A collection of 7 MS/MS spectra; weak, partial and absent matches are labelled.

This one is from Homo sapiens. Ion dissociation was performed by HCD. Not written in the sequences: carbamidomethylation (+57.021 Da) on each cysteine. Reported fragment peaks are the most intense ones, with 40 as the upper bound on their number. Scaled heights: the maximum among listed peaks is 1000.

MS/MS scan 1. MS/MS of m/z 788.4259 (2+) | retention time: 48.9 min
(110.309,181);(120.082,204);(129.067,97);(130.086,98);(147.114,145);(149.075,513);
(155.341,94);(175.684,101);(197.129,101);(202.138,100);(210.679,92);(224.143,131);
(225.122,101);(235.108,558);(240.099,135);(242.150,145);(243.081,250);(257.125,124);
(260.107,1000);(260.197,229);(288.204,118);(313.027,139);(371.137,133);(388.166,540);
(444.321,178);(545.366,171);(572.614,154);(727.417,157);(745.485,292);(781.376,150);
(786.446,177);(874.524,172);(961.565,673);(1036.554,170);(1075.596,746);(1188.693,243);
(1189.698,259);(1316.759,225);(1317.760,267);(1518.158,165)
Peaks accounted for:
ion	m/z
y1	147.114
y2	260.197
y4	444.321
y5	545.366
y7	745.485
y8	874.524
y9	961.565
y10	1075.596
y11	1188.693
y12	1316.759
b2	260.107
b3	388.166
y1-NH3	130.086
b2-NH3	243.081
b3-NH3	371.137
int(QL)	242.150
int(QQ)	257.125
y11 isotope	1189.698
y12 isotope	1317.760
Candidates:
#1 MQQLNSESLTALLK, very strong

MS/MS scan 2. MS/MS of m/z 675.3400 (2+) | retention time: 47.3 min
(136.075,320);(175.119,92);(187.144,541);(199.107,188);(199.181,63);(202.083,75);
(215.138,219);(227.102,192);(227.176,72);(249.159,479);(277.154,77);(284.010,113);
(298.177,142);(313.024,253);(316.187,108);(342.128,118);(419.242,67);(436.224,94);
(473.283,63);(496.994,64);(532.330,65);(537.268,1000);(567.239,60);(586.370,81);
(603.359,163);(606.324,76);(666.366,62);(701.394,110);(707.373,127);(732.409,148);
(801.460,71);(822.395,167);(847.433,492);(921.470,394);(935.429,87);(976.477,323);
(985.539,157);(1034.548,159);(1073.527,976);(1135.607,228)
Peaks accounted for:
ion	m/z
y1	175.119
y3	419.242
y4	532.330
y5	603.359
y6	732.409
y7	847.433
y8	976.477
y9	1073.527
y9(2+)	537.268
b2	277.154
a2	249.159
int(PE-CO)	199.107
int(PE)	227.102
int(PED)	342.128
immonium Y	136.075
Candidates:
#1 YIPEDEALMLR, very strong

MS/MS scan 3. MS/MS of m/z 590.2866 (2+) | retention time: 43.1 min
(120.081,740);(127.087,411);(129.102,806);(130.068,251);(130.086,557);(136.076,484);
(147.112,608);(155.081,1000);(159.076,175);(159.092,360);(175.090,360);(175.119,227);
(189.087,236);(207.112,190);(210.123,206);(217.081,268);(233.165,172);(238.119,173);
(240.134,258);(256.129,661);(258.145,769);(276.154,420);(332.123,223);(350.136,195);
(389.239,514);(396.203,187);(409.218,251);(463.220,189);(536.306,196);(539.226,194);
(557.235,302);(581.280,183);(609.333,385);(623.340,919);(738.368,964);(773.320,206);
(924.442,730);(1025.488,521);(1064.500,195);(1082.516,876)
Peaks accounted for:
ion	m/z
y1	147.112
y2	276.154
y3	389.239
y4	536.306
y5	623.340
y6	738.368
y7	924.442
y8	1025.488
y9	1082.516
b2	155.081
b3	256.129
b5	557.235
y1-H2O	129.102
y1-NH3	130.086
y2-H2O	258.145
y9-H2O	1064.500
b3-H2O	238.119
b5-H2O	539.226
b7-H2O	773.320
a2	127.087
prec-H2O(2+)	581.280
int(GT)	159.076
int(DSF-H2O)	332.123
int(DSF)	350.136
int(DSFL)	463.220
immonium F	120.081
immonium W	159.092
Candidates:
#1 PGTWDSFLEK, very strong

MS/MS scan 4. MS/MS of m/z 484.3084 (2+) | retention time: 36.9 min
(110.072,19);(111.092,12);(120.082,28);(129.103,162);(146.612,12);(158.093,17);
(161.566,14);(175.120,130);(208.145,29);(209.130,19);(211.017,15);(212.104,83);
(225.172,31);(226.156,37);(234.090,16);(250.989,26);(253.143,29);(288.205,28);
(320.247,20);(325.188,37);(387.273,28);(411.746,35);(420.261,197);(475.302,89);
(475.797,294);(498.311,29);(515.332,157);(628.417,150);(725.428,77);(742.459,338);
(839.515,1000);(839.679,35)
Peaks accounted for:
ion	m/z
y1	175.120
y2	288.205
y3	387.273
y4	515.332
y5	628.417
y6	742.459
y7	839.515
y7(2+)	420.261
b2	226.156
y1-NH3	158.093
y4-NH3	498.311
y6-NH3	725.428
y7-NH3(2+)	411.746
b2-H2O	208.145
b2-NH3	209.130
prec-H2O(2+)	475.302
prec-NH3(2+)	475.797
int(PN)	212.104
int(PNL)	325.188
Candidates:
#1 KPNLQVLR, very strong

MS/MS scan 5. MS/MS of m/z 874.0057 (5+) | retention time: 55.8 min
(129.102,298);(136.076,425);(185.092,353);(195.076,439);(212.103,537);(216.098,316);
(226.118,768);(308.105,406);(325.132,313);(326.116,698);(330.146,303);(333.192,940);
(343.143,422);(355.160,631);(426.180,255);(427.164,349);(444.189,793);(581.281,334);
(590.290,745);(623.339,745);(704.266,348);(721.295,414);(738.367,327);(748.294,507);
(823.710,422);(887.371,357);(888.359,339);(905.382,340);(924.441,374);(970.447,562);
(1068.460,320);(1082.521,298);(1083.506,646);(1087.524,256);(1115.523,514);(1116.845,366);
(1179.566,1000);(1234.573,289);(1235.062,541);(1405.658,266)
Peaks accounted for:
ion	m/z
y29(3+)	1115.523
b2	212.103
b3	343.143
b4	444.189
b6	721.295
y10-H2O	1179.566
y10-H2O(2+)	590.290
b2-NH3	195.076
b3-H2O	325.132
b3-NH3	326.116
b4-H2O	426.180
b4-NH3	427.164
b6-NH3	704.266
b8-H2O	905.382
int(SP)	185.092
int(TN)	216.098
int(PQ)	226.118
int(PMT)	330.146
int(PQE)	355.160
int(PQEFMD)	748.294
immonium Y	136.076
Candidates:
#1 NPMTNYTTVPQEFMDHSISPFMRKGMAGDWKTTFTVAQ(deam), weak
#2 NPMTNYTTVPQ(deam)EFMDHSISPFMRKGMAGDWKTTFTVAQ, very weak

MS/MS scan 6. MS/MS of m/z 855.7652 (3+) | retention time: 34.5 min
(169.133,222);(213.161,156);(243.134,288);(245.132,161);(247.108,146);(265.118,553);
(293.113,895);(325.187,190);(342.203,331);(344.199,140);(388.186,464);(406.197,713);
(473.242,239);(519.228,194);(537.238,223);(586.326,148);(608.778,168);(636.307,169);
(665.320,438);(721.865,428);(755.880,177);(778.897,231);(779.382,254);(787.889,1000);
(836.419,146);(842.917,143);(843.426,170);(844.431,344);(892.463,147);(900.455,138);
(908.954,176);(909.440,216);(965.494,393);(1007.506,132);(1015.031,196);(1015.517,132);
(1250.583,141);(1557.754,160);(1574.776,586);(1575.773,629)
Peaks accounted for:
ion	m/z
y8	892.463
y11	1250.583
y14	1574.776
y14(2+)	787.889
y15(2+)	844.431
y16(2+)	908.954
y17(2+)	965.494
y18(2+)	1015.031
b2	293.113
b3	406.197
b4	537.238
b5	636.307
y3-NH3	342.203
y14-NH3	1557.754
y14-NH3(2+)	779.382
b3-H2O	388.186
b4-H2O	519.228
a2	265.118
int(VI)	213.161
int(IE)	243.134
int(LM)	245.132
int(PVQ)	325.187
int(LMV)	344.199
int(MVIE)	473.242
y14 isotope	1575.773
Candidates:
#1 EYLMVIEIPVQGWDHGTTHLIN, strong

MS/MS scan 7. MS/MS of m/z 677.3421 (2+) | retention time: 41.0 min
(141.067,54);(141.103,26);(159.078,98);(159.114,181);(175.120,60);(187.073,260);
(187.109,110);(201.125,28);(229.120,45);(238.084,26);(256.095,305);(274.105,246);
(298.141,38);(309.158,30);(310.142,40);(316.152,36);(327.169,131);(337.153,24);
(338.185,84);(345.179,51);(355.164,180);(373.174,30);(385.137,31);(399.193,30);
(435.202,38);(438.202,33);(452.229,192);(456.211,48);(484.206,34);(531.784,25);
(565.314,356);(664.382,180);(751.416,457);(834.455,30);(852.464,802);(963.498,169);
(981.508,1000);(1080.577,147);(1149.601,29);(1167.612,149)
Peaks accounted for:
ion	m/z
y1	175.120
y2	338.185
y3	452.229
y4	565.314
y5	664.382
y6	751.416
y7	852.464
y8	981.508
y9	1080.577
y10	1167.612
b2	187.073
b3	274.105
b4	373.174
y3-NH3	435.202
y7-H2O	834.455
y8-H2O	963.498
y9-H2O(2+)	531.784
y10-H2O	1149.601
b3-H2O	256.095
b4-H2O	355.164
b5-H2O	484.206
a2	159.078
a4	345.179
int(SV-CO)	159.114
int(SV)	187.109
int(VE-CO)	201.125
int(VE)	229.120
int(ESV-H2O)	298.141
int(ESV)	316.152
Candidates:
#1 GESVETSVLNYR, very strong